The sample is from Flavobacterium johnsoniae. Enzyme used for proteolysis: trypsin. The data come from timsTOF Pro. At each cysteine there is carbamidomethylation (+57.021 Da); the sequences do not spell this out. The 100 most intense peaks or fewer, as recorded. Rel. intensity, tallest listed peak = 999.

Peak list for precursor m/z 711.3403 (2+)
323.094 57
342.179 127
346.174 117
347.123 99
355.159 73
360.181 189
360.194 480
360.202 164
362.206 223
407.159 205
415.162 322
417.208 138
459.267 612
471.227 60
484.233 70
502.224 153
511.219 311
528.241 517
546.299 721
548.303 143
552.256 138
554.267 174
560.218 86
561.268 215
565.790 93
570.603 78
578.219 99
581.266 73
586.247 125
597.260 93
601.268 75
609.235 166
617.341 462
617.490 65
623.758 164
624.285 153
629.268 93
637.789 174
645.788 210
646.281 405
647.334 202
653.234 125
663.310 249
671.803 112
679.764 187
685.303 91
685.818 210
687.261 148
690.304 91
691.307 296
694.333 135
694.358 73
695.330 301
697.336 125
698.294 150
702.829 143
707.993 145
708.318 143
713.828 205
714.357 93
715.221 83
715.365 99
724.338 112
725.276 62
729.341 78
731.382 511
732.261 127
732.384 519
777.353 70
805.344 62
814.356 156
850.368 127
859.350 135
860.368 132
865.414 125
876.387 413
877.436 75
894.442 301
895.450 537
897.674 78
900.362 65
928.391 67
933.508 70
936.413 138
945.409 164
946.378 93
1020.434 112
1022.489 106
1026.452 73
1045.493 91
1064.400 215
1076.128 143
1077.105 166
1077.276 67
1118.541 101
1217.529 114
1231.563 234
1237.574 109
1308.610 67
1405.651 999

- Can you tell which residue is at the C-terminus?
  Residue: arginine (R).

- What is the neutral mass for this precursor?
  A neutral mass of 1420.666 Da follows from (m/z − 1.00728) × 2.

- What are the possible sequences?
  - IGDNQYNASVANR (0.99)

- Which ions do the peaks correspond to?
  546.30: y5
459.27: y4
528.24: b5
731.38: y7
617.34: y6
876.39: b8
646.28: y12-17^2
511.22: b5-17
894.44: y8
691.31: b6
663.31: a6
645.79: y12-18^2
360.20: y3
945.41: b9-18
702.83: precursor-17^2
859.35: b8-17
1022.49: y9
1118.54: y10-18
714.36: y7-17
946.38: b9-17
777.35: a7
1308.61: y12
805.34: b7